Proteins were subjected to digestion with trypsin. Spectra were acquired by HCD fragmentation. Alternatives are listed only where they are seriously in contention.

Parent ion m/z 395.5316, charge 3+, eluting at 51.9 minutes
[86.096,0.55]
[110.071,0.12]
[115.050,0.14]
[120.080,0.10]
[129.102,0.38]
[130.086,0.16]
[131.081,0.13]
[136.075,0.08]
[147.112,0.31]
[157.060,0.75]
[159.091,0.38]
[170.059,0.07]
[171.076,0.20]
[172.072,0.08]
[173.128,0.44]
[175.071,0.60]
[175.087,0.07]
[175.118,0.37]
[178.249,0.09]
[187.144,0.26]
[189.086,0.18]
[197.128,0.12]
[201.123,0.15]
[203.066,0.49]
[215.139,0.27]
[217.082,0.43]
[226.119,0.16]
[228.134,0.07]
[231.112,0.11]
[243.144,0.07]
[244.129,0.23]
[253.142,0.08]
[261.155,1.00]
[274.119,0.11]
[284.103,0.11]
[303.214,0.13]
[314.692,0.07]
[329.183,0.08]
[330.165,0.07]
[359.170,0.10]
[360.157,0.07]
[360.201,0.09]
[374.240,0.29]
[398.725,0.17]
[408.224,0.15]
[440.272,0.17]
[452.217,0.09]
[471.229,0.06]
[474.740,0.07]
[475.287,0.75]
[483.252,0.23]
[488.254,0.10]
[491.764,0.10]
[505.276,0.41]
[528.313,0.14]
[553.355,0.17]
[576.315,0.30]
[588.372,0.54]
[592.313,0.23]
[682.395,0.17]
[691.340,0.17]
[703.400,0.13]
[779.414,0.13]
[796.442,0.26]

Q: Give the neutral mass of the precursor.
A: Evaluating 3 × (m/z − 1.00728) gives 1183.573 Da.

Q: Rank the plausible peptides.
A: SDWNELHKR (99%)

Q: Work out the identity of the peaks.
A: 175.071 -> a2; 86.096 -> immonium L/I; 203.066 -> b2; 159.091 -> immonium W; 175.118 -> y1; 796.442 -> y6; 483.252 -> y7-NH3 2+; 398.725 -> y6 2+; 553.355 -> y4; 440.272 -> y3; 682.395 -> y5; 303.214 -> y2; 779.414 -> y6-NH3; 110.071 -> immonium H; 491.764 -> y7 2+

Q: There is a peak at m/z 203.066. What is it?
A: m/z 203.066 is due to b2, that is, the first 2 residues (SD), charge 1+.